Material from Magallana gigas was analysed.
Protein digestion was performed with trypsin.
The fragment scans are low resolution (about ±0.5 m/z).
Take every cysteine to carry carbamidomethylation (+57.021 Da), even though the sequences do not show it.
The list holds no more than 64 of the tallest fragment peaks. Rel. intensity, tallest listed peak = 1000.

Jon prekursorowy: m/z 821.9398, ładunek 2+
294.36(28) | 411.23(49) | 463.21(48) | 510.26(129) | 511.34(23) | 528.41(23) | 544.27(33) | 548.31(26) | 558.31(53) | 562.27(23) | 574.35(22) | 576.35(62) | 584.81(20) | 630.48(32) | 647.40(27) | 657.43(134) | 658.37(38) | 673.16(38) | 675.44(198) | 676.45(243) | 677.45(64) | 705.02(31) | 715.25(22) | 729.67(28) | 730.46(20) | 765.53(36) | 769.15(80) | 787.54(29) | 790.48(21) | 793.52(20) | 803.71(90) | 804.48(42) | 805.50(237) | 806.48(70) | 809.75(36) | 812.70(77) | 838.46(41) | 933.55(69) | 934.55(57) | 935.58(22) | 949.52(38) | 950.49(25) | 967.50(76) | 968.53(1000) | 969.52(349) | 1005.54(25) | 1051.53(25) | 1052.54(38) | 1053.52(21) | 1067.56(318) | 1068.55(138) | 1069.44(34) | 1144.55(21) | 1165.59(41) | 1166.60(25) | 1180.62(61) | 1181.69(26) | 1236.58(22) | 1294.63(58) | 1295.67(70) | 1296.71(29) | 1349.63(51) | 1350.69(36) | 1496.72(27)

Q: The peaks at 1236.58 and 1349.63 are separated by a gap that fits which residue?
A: Taking the difference yields 113.05, in agreement with leucine or isoleucine (L/I), residue mass 113.08.

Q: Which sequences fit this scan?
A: FSLDLVYEPTAIFK
Confidence: 0.99
Also possible: none

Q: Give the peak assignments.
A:
- 463.21: b4
- 548.31: a5
- 558.31: b5-H2O
- 562.27: y5-NH3
- 576.35: b5
- 647.40: a6
- 657.43: b6-H2O
- 675.44: b6
- 676.45: y6
- 677.45: y6+i
- 705.02: y12(2+)
- 787.54: y7-H2O
- 805.50: y7
- 806.48: y7+i
- 838.46: b7
- 949.52: b8-H2O
- 967.50: b8
- 968.53: y8
- 969.52: y8+i
- 1067.56: y9
- 1068.55: y9+i
- 1165.59: b10
- 1166.60: b10+i
- 1180.62: y10
- 1181.69: y10+i
- 1236.58: b11
- 1295.67: y11
- 1296.71: y11+i
- 1349.63: b12
- 1350.69: b12+i
- 1496.72: b13

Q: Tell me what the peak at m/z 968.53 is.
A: m/z 968.53 is y8: the last 8 residues (YEPTAIFK), charge 1+.

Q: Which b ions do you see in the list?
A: b4, b5, b6, b7, b8, b10, b11, b12 and b13.